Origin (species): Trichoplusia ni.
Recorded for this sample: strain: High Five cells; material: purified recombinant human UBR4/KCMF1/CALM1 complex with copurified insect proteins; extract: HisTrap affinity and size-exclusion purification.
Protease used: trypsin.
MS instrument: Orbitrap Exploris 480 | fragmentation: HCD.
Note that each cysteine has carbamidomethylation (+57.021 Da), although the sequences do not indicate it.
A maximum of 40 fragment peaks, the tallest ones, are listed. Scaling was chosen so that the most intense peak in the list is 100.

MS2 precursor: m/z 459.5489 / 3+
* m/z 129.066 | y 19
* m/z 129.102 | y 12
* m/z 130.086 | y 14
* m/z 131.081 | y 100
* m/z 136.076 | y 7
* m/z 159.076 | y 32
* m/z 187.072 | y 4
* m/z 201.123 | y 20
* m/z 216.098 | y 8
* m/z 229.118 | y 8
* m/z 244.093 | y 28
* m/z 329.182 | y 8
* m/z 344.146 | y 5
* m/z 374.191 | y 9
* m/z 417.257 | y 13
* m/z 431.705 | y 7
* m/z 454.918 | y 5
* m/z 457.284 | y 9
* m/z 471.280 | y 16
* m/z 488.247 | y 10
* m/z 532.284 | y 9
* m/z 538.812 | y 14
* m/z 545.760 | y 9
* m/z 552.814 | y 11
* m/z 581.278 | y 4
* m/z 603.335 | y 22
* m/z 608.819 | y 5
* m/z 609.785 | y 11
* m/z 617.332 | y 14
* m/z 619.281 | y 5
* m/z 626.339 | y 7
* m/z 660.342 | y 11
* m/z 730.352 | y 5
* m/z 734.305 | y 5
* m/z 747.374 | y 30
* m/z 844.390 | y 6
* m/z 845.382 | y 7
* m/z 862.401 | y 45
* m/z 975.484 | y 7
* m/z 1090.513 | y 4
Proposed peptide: SAGADIDSQDNRK, very likely
Modifications: none; Calculated monoisotopic mass: 1375.6328 Da; Error: -5.7 ppm; Bonds covered: 9 of 12; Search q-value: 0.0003; Source protein: Ankyrin repeat domain-containing protein 17 isoform X1 (LOC113496677, A0A7E5VUF2); Protein positions: 1549-1561; Species: Trichoplusia ni; Observed mass: 1375.625 Da
Fragment ions: 129.066 -> int AG, 129.102 -> y1-H2O, 130.086 -> y1-NH3, 131.081 -> a2, 159.076 -> b2, 187.072 -> int AD, 201.123 -> int DI-CO, 216.098 -> b3, 229.118 -> int DI, 244.093 -> int QD, 344.146 -> int DID, 374.191 -> y6^2, 417.257 -> y3, 431.705 -> y7^2, 488.247 -> y8^2, 532.284 -> y4, 545.760 -> y9^2, 581.278 -> y10^2, 609.785 -> y11^2, 660.342 -> y5, 730.352 -> y6-NH3, 747.374 -> y6, 844.390 -> y7-H2O, 845.382 -> y7-NH3, 862.401 -> y7, 975.484 -> y8, 1090.513 -> y9